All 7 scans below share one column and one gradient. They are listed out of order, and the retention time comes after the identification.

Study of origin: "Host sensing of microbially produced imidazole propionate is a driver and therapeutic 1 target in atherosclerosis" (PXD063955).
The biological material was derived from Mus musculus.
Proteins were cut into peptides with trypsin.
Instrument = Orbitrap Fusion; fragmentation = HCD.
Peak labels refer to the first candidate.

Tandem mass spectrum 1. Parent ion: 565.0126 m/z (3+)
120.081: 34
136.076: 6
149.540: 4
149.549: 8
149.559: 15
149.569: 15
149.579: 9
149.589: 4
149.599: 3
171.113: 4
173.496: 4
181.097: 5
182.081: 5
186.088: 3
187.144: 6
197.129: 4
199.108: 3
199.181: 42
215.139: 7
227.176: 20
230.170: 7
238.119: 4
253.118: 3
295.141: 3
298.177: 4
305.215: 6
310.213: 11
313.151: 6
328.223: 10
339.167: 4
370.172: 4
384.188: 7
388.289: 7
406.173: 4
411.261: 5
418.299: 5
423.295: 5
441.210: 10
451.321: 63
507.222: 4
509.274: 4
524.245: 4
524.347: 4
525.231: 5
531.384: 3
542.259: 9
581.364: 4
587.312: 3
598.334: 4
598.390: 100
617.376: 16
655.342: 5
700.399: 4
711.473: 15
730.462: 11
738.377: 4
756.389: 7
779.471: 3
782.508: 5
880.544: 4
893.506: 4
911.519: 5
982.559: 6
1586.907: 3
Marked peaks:
451.32  y1
598.39  y2
711.47  y3
782.51  y4
227.18  b2
328.22  b3
911.52  b9
982.56  b10
310.21  b3-H2O
423.30  b4-H2O
524.35  b5-H2O
581.36  b6-H2O
779.47  b8-H2O
893.51  b9-H2O
199.18  a2
171.11  PT-CO internal
181.10  PT-H2O internal
186.09  NA internal
187.14  IT-CO internal
197.13  IT-H2O internal
199.11  PT internal
215.14  IT internal
295.14  PTN-H2O internal
313.15  PTN internal
370.17  GPTN internal
384.19  PTNA internal
120.08  immonium F
305.22  tag ion
Sequence: IITLTGPTNAIFK[TMTpro] (99%)
tR = 200.7 min

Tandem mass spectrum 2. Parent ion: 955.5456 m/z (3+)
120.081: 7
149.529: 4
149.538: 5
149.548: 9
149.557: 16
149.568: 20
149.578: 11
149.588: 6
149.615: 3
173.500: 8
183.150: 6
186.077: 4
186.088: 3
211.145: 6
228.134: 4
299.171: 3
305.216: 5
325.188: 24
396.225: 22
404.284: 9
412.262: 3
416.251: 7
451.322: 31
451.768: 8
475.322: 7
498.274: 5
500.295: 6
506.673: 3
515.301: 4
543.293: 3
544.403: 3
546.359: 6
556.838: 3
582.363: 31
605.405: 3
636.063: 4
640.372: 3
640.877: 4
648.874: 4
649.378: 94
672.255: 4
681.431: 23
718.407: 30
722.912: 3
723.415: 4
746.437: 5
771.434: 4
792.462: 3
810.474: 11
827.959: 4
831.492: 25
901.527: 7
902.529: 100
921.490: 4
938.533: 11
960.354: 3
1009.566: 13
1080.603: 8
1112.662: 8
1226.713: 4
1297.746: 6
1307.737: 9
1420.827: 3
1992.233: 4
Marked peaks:
451.32  y1
582.36  y2
681.43  y3
810.47  y4
938.53  y5
1009.57  y6
1080.60  y7
1307.74  y10
1420.83  y11
404.28  b1
475.32  b2
546.36  b3
718.41  b5
831.49  b6
902.53  b7
1112.66  b9
1226.71  b10
1297.75  b11
792.46  y4-H2O
183.15  PI-CO internal
186.09  NA internal
211.15  PI internal
228.13  IN internal
299.17  INA internal
325.19  PIN internal
396.23  APIN internal
543.29  PINAF internal
120.08  immonium F
305.22  tag ion
Sequence: [TMTpro]-VAAGDLAPINAFIGGLAAQEVMK[TMTpro] (99%)
tR = 342.1 min

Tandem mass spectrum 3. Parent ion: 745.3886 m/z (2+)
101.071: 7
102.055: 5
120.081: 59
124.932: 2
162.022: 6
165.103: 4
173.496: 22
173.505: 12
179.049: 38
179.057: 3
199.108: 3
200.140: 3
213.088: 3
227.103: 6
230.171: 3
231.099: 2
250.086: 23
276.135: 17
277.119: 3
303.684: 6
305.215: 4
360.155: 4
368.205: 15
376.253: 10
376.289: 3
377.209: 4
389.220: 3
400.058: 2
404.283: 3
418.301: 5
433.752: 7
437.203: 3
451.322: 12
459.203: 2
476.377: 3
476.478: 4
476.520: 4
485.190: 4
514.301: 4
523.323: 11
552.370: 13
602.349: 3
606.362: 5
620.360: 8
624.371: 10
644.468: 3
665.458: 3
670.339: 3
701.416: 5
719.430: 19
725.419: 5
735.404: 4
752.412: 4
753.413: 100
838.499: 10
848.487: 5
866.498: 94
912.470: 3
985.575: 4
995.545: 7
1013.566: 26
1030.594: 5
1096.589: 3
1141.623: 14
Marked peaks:
179.05  y1
250.09  y2
376.25  b1
523.32  b2
624.37  b3
753.41  b4
866.50  b5
1013.57  b6
1141.62  b7
459.20  y4-H2O
606.36  b3-H2O
735.40  b4-H2O
848.49  b5-H2O
725.42  a4
838.50  a5
985.58  a6
213.09  TE-H2O internal
231.10  TE internal
276.14  FQ internal
389.22  LFQ internal
101.07  immonium Q
102.06  immonium E
120.08  immonium F
305.22  tag ion
Sequence: [TMTpro]-AFTELFQVAC[Carbamidomethyl] (99%)
tR = 312.6 min

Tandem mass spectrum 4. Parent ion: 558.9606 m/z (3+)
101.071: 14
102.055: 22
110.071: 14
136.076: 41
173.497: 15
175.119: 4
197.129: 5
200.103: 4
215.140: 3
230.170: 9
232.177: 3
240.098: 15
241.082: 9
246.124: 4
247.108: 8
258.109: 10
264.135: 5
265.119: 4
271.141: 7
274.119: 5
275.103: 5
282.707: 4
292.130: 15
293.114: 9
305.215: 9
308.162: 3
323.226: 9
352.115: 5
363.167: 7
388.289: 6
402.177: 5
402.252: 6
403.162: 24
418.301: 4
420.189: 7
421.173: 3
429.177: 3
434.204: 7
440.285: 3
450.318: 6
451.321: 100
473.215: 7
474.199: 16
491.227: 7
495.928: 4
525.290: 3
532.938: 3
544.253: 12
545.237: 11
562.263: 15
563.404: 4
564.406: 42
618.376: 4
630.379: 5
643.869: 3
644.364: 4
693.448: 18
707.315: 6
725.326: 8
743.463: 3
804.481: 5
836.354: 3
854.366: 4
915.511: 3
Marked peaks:
451.32  y1
564.41  y2
282.71  y2^2
693.45  y3
292.13  b2
420.19  b3
491.23  b4
562.26  b5
725.33  b6
854.37  b7
804.48  y4-NH3
402.25  y4-H2O^2
274.12  b2-H2O
275.10  b2-NH3
402.18  b3-H2O
403.16  b3-NH3
473.22  b4-H2O
474.20  b4-NH3
544.25  b5-H2O
545.24  b5-NH3
707.32  b6-H2O
836.35  b7-H2O
101.07  a1
264.14  a2
200.10  QA internal
240.10  EQ-H2O internal
258.11  EQ internal
265.12  YE-CO internal
271.14  QAA internal
293.11  YE internal
363.17  YQA internal
421.17  YEQ internal
434.20  YQAA internal
102.06  immonium E
136.08  immonium Y
305.22  tag ion
Sequence: QYQAAYEQELK[TMTpro] (99%)
tR = 67.8 min

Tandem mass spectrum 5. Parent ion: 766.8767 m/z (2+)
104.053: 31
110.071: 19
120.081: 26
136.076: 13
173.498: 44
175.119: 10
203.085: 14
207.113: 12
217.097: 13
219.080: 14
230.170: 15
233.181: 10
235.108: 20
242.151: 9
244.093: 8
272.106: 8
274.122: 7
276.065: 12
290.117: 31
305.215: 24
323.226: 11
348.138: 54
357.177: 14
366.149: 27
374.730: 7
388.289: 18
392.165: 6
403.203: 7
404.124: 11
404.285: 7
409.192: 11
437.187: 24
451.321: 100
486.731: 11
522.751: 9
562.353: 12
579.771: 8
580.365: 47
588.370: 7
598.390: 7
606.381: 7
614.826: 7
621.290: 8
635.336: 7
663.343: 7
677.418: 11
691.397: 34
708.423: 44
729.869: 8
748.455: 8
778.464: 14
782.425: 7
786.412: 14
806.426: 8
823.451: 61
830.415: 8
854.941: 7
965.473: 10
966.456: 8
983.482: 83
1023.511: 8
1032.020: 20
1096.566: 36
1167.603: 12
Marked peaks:
451.32  y1
580.37  y2
708.42  y3
823.45  y4
983.48  y5
1096.57  y6
1167.60  y7
235.11  b2
366.15  b3
437.19  b4
562.35  y2-H2O
691.40  y3-NH3
806.43  y4-NH3
965.47  y5-H2O
966.46  y5-NH3
217.10  b2-H2O
348.14  b3-H2O
207.11  a2
409.19  a4
203.09  MA internal
219.08  SM internal
244.09  DQ internal
272.11  SMA-H2O internal
274.12  LC[Carbamidomethyl] internal
276.07  C[Carbamidomethyl]D internal
290.12  SMA internal
403.20  SMAL internal
404.12  C[Carbamidomethyl]DQ internal
104.05  immonium M
120.08  immonium F
305.22  tag ion
Sequence: FSMALC[Carbamidomethyl]DQEK[TMTpro] (99%)
tR = 94.9 min

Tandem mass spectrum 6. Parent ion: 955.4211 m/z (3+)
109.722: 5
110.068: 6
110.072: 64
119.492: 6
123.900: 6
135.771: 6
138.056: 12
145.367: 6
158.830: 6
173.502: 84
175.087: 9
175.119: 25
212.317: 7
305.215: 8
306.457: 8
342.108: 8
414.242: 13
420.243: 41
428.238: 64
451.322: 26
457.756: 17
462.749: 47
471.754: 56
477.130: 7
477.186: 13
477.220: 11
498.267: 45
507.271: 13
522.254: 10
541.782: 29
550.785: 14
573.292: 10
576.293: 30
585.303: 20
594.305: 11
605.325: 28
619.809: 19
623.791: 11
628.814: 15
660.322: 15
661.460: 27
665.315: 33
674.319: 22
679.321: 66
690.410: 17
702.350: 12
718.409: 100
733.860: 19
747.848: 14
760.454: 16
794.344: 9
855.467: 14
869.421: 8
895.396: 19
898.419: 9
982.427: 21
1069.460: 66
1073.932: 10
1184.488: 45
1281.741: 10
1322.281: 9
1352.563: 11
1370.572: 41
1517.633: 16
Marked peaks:
175.12  y1
679.32  y6
794.34  y7
895.40  y8
982.43  y9
1069.46  y10
1184.49  y11
1370.57  y12
1517.63  y13
1073.93  y19^2
420.24  b1
605.33  b4
718.41  b5
855.47  b6
428.24  b6^2
471.75  b7^2
507.27  b8^2
550.79  b9^2
594.31  b10^2
674.32  b11^2
747.85  b12^2
1352.56  y12-H2O
462.75  b7-H2O^2
498.27  b8-H2O^2
541.78  b9-H2O^2
585.30  b10-H2O^2
665.32  b11-H2O^2
690.41  a5
110.07  immonium H
305.22  tag ion
Sequence: [TMTpro]-N[Deamidated]GAGLHSASSC[Carbamidomethyl]FWDSSTDGSC[Carbamidomethyl]TVR (99%)
tR = 114.6 min

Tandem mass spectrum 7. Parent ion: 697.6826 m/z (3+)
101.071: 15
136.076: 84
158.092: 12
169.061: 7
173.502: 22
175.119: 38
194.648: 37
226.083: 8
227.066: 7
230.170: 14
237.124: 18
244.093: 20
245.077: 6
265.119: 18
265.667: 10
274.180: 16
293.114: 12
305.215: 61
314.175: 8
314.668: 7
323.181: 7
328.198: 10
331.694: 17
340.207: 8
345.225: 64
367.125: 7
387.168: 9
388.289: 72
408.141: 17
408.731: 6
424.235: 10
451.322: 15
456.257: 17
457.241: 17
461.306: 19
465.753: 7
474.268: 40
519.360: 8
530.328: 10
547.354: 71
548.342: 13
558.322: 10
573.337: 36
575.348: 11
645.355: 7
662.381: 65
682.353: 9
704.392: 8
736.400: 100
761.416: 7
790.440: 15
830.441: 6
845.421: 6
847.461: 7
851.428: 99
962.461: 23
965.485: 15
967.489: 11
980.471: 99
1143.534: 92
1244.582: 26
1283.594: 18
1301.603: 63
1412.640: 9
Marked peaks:
175.12  y1
345.23  y3
474.27  y4
573.34  y5
736.40  y6
851.43  y7
980.47  y8
1143.53  y9
1244.58  y10
1301.60  y11
547.35  b2
274.18  b2^2
662.38  b3
331.69  b3^2
790.44  b4
847.46  b5
424.24  b5^2
158.09  y1-NH3
328.20  y3-NH3
456.26  y4-H2O
457.24  y4-NH3
962.46  y8-H2O
1283.59  y11-H2O
1412.64  y12-NH3
530.33  b2-NH3
265.67  b2-NH3^2
645.36  b3-NH3
323.18  b3-NH3^2
830.44  b5-NH3
465.75  b6-H2O^2
519.36  a2
227.07  ED-H2O internal
237.12  TY-CO internal
244.09  DQ internal
245.08  ED internal
265.12  TY internal
293.11  YE internal
408.14  YED internal
101.07  immonium Q
136.08  immonium Y
305.22  tag ion
Sequence: NK[TMTpro]DQGTYEDYVEGLR (99%)
tR = 89.0 min